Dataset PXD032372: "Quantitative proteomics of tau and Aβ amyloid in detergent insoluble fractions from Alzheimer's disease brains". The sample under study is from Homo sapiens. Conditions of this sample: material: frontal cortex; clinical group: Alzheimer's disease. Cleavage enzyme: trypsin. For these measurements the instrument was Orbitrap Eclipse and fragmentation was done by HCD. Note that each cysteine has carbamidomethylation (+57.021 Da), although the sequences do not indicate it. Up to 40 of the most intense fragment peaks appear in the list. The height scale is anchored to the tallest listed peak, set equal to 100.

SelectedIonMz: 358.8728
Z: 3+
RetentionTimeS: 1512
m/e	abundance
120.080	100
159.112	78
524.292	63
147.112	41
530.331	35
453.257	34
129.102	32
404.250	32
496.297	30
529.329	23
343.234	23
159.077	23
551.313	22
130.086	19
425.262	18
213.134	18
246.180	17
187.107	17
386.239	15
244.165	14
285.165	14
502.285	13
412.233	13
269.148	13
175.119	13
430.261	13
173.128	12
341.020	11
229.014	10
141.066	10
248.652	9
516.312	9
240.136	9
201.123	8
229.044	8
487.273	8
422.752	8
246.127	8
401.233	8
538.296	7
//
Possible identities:
1) AGRPAAFGTVK, probability 99%
Modifications: none
Bond coverage: 7 of 10
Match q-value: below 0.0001
Protein: Rho GTPase-activating protein 39 (ARHGAP39, Q9C0H5)
Species: Homo sapiens
Fragment ions:
  120.080 imm(F)
  129.102 y1-H2O
  130.086 y1-NH3
  141.066 internal GT-H2O
  147.112 y1
  159.077 internal GT
  173.128 internal TV-CO
  201.123 internal TV
  246.180 y2
  285.165 b3
  386.239 y4-H2O
  404.250 y4
  425.262 a5
  453.257 b5
  496.297 a6
  502.285 y10 2+
  524.292 b6
  551.313 y5